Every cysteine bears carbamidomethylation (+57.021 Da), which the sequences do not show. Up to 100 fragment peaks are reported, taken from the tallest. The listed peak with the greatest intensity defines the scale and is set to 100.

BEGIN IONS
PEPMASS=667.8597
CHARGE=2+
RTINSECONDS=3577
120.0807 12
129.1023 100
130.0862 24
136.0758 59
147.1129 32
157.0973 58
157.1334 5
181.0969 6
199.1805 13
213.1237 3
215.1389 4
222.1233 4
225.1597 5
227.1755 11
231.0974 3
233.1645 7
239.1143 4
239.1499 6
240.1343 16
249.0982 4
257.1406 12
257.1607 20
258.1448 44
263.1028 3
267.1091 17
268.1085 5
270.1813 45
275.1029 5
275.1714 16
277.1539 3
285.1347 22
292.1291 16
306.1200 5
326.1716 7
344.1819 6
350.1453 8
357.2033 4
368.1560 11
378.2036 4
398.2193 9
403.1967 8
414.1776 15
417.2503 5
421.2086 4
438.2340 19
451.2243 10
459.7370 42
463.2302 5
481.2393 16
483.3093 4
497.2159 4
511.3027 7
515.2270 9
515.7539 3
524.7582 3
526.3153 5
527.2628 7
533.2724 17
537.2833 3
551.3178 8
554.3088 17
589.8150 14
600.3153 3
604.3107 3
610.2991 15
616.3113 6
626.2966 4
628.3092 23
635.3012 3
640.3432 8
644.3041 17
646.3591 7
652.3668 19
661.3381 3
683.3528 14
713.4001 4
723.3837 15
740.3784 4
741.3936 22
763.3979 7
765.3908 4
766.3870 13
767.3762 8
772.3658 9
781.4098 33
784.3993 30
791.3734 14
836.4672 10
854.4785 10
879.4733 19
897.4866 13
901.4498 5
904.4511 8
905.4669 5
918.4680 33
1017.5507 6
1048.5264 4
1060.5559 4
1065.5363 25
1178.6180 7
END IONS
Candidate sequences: {"(carb)-ILFHETLYQK": 0.99}
Chemical formula: C63H95N15O17
Theoretical neutral mass: 1333.7030 Da
Mass error: +1.4 ppm
Backbone bonds with an ion: 9 of 9
Neutral mass: 1333.705 Da
Labelled peaks: 120.0807 is F immonium, 129.1023 is a1, 130.0862 is y1-NH3, 136.0758 is Y immonium, 147.1129 is y1, 157.0973 is b1, 215.1389 is internal-TL, 231.0974 is internal-ET, 239.1143 is internal-HE-CO, 249.0982 is internal-HE-H2O, 257.1406 is internal-FH-CO, 257.1607 is y2-H2O, 258.1448 is y2-NH3, 267.1091 is internal-HE, 270.1813 is b2, 275.1714 is y2, 277.1539 is internal-LY, 285.1347 is internal-FH, 292.1291 is internal-YQ, 326.1716 is internal-ETL-H2O, 344.1819 is internal-ETL, 350.1453 is internal-HET-H2O, 368.1560 is internal-HET, 378.2036 is internal-TLY, 398.2193 is internal-LFH, 414.1776 is internal-FHE, 417.2503 is b3, 421.2086 is y3-NH3, 438.2340 is y3, 451.2243 is y7-NH3++, 459.7370 is y7++, 481.2393 is internal-HETL, 515.2270 is internal-FHET, 524.7582 is y8-NH3++, 526.3153 is a4, 527.2628 is internal-LFHE, 533.2724 is y8++, 551.3178 is y4, 554.3088 is b4, 589.8150 is y9++, 652.3668 is y5, 683.3528 is b5, 763.3979 is y6-H2O, 766.3870 is b6-H2O, 781.4098 is y6, 784.3993 is b6, 879.4733 is b7-H2O, 897.4866 is b7, 901.4498 is y7-NH3, 918.4680 is y7, 1060.5559 is b8, 1065.5363 is y8, 1178.6180 is y9

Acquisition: The sample analysed here came from Homo sapiens. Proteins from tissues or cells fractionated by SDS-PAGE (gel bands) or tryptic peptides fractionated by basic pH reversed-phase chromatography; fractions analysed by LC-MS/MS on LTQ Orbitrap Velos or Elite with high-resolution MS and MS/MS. The sample: clinical group: histologically normal; time: adult; material: monocytes; extract: basic reversed-phase peptide fractionation; method: basic reversed-phase fractionation, LTQ Orbitrap Elite; fraction: 16. Acquired with HCD fragmentation.